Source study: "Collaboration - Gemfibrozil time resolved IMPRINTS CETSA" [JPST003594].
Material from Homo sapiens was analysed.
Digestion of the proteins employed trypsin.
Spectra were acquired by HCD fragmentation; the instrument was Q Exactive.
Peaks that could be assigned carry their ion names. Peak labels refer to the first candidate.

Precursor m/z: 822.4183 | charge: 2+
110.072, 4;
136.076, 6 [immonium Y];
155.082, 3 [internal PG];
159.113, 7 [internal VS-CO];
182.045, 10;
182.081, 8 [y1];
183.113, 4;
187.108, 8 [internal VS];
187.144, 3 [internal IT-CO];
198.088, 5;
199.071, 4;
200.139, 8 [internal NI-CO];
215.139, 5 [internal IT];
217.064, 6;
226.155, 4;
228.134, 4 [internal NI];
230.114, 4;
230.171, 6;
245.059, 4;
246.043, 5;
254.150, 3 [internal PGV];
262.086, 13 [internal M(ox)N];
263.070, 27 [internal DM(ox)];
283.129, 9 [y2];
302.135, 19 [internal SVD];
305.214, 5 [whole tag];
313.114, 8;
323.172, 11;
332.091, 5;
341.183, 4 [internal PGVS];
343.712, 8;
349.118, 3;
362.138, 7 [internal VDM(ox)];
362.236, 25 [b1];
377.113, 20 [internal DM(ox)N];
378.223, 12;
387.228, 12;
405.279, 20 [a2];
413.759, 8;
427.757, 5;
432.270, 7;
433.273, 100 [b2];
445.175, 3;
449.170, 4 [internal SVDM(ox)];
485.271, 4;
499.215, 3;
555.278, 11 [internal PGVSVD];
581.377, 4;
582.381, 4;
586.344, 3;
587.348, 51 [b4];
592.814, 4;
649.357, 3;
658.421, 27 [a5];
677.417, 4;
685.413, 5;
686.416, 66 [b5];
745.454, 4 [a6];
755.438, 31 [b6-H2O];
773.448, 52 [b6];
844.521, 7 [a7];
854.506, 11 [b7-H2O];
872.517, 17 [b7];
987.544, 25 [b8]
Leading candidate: (tmtpro)-GAPGVSVDM(ox)NITY
Estimated confidence: 0.99
PTMs: a TMTpro tag on the N-terminus and oxidation on M9
Elemental formula: C65[13C]7H115N15[15N]2O24S
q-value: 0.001
Source protein: Acyl-coenzyme A thioesterase 13 (ACOT13, Q9NPJ3)
Species: Homo sapiens
Observed mass: 1642.822 Da